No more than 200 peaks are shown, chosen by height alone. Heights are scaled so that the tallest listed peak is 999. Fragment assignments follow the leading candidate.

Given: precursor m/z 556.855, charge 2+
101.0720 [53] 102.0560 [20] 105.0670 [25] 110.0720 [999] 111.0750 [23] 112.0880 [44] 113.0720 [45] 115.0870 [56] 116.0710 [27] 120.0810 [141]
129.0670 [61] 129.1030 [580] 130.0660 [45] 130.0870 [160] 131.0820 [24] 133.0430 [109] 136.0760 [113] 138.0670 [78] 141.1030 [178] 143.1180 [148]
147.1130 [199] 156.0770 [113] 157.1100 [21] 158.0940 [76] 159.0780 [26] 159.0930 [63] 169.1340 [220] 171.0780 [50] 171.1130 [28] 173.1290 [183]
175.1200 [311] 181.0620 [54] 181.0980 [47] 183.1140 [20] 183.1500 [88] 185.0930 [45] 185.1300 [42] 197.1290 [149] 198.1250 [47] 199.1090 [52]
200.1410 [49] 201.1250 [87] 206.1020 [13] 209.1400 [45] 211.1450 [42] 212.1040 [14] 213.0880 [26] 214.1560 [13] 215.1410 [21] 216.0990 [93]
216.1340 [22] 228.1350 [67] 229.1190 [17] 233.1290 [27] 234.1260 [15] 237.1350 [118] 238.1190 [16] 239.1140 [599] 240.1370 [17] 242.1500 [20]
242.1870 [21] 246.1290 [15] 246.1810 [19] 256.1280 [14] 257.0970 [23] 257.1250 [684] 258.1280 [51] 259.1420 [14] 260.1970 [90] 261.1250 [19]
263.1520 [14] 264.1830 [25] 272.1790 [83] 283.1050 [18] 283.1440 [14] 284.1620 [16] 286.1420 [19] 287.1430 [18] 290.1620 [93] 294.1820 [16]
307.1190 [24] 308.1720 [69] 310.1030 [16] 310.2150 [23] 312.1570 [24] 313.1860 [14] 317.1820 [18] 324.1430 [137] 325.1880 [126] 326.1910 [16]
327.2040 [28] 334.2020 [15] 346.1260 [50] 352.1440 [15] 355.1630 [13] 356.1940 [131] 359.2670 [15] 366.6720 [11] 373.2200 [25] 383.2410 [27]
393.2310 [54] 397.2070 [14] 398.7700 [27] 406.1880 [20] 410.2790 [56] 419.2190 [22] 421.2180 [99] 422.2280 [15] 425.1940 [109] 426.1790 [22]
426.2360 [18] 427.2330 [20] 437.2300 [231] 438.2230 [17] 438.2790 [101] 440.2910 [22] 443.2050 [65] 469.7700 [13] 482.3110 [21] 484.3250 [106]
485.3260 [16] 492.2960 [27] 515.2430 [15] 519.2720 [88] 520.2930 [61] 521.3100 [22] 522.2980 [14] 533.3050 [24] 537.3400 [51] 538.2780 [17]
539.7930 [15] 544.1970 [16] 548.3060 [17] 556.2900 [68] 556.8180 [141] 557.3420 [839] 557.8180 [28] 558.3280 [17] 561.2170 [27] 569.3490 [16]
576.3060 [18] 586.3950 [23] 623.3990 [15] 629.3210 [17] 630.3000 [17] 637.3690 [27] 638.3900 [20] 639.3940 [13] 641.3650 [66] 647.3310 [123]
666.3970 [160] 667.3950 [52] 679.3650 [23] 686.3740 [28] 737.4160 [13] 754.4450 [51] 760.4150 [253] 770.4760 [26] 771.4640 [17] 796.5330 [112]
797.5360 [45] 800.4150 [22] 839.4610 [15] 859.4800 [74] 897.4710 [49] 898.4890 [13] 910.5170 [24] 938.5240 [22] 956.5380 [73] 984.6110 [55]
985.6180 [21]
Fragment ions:
y1-H2O 129.10
y1-NH3 130.09
y1 147.11
b2-H2O 198.13
b2-NH3 199.11
b2 216.13
y2-H2O 242.19
y2 260.20
b3 317.18
y3 359.27
b4-NH3 397.21
y7(2+) 398.77
y8-H2O(2+) 440.29
y5 586.40
b6 641.37
b7-NH3 737.42
b7 754.45
y7 796.53
y7 M+1 797.54
y9 984.61
y9 M+1 985.62
Candidate: KSTPLNIVIK
ID confidence: 90%
Not ruled out: none
Modified residues: none | Formula: C51H93N13O14 | Explained intensity: 14% | Bonds covered: 8 of 9 | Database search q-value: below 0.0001 | From protein: nicotinate phosphoribosyltransferase (nic-6, Q7SI03) | Residues: 410-419 | Protein's organism: Neurospora crassa | Neutral mass: 1111.695 Da | Residues whose order the peaks leave open: P4-L5

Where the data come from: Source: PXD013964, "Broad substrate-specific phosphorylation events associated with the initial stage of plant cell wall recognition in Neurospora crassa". Organism(s): Neurospora crassa. Conditions of this sample: strain: FGSC 2489; genotype: wild type; medium: Vogel's salts, pre-grown on 2% sucrose; treatment: cellobiose; dose: 0.5%; time: 2 minute. Proteins were cut into peptides with trypsin. These spectra were measured on Q Exactive.